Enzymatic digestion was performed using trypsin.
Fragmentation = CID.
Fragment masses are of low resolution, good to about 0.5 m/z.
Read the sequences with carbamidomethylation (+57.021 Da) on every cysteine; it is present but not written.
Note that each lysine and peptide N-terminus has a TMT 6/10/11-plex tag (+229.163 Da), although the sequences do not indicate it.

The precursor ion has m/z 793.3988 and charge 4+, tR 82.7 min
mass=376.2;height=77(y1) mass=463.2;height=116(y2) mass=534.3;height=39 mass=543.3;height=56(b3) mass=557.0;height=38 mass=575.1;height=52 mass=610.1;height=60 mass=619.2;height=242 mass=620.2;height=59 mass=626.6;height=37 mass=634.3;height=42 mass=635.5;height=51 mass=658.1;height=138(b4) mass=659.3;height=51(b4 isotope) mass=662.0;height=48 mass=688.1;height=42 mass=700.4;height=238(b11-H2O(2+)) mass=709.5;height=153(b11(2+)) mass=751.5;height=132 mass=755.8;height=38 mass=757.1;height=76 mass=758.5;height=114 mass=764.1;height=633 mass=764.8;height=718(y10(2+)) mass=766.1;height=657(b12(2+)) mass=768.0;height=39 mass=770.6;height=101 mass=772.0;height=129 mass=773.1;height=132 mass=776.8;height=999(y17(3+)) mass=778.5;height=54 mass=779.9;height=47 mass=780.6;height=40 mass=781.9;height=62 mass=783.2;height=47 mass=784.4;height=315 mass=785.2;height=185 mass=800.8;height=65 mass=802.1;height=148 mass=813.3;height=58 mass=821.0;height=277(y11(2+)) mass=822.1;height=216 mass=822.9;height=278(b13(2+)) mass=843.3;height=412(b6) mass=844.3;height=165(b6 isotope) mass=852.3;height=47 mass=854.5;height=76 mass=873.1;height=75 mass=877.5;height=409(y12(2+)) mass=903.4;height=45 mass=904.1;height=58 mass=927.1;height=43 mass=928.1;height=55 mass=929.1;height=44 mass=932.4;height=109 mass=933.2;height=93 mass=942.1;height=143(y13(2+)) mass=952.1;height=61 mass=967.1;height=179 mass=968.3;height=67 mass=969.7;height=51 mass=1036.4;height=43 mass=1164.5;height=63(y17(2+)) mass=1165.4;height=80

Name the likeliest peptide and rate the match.
SLLDGQPCSTELLPTVHCYCFSK 99%

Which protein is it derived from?
tRNA (guanine(37)-N(1))-methyltransferase (Trmt5, Q9D0C4), residues 394 to 416.